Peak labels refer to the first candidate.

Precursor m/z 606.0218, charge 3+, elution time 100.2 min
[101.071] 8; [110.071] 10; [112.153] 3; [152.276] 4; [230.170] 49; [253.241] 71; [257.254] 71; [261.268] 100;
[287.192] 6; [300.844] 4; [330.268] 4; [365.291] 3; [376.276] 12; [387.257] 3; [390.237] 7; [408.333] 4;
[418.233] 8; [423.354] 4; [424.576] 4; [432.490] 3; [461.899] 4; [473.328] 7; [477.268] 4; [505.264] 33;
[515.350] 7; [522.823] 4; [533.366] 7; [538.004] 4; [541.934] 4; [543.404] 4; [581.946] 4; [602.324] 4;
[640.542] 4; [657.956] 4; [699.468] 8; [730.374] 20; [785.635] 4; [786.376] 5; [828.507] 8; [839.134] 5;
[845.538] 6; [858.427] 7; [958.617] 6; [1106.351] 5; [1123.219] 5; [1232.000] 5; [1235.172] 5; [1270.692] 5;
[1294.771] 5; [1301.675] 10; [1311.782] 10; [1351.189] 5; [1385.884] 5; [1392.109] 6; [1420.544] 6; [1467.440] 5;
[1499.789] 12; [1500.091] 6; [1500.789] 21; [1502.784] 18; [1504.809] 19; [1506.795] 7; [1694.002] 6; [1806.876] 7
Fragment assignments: 376.276 = y1, 845.538 = y5, 958.617 = y6, 1311.782 = y9, 287.192 = b1, 418.233 = b2, 505.264 = b3, 602.324 = b4, 730.374 = b5, 858.427 = b6, 515.350 = y2-17, 699.468 = y4-17, 828.507 = y5-17, 1294.771 = y9-17, 390.237 = a2, 477.268 = a3, 101.071 = Imm-Q, 230.170 = cleaved tag
Proposed peptide: (tmt)-GMSPQQLEAIRK(tmt)
Est. probability: 99%
Chemical formula: C73[13C]8H140N20[15N]2O22S
Monoisotopic mass: 1815.0442 Da
Error: -0.4 ppm
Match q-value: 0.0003
Measured neutral mass: 1815.044 Da

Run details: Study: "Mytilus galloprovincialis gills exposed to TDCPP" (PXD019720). organism=Mytilus galloprovincialis. Recorded for this sample: run type: fraction series; material: gills; mixed conditions: control, solvent control (acetone) and TDCPP 10 µg/L at 7 and 28 days; extract: high pH reversed-phase peptide fraction; fraction: fraction 6. Protease for the digest: trypsin. Spectrometer: LTQ Orbitrap Elite.